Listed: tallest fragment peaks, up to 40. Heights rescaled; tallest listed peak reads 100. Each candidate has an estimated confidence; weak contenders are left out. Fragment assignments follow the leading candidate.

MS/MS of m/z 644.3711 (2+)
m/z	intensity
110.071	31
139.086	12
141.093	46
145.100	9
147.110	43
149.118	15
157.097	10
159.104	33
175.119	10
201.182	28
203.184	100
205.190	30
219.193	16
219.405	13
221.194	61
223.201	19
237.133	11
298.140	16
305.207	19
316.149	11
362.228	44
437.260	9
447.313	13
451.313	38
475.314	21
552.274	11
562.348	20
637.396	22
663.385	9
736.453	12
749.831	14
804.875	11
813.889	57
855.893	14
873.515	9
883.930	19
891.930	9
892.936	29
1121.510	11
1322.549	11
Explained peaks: 110.071 = Imm-H, 298.140 = b3-H2O, 305.207 = cleaved tag, 316.149 = b3, 437.260 = y4 2+, 451.313 = y1, 552.274 = b5, 637.396 = y2, 736.453 = y3, 873.515 = y4
Suggested sequence: DTVVHVWK(itraq8)
Confidence: 99%
Also possible: none found
Elemental formula: C53[13C]7H94N15[15N]O15
Monoisotopic mass: 1286.7290 Da
Share of listed intensity explained: 19%
Bond coverage: 5 of 7
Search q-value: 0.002
Stretches of unproven order: D1-V3

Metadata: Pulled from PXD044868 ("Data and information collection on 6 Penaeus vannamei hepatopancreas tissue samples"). Taxon: Penaeus vannamei. Experimental condition: material: hepatopancreas; treatment: white spot syndrome virus infection; time: 12 h post infection. The sample was digested using trypsin. The peptides were measured on Q Exactive HF.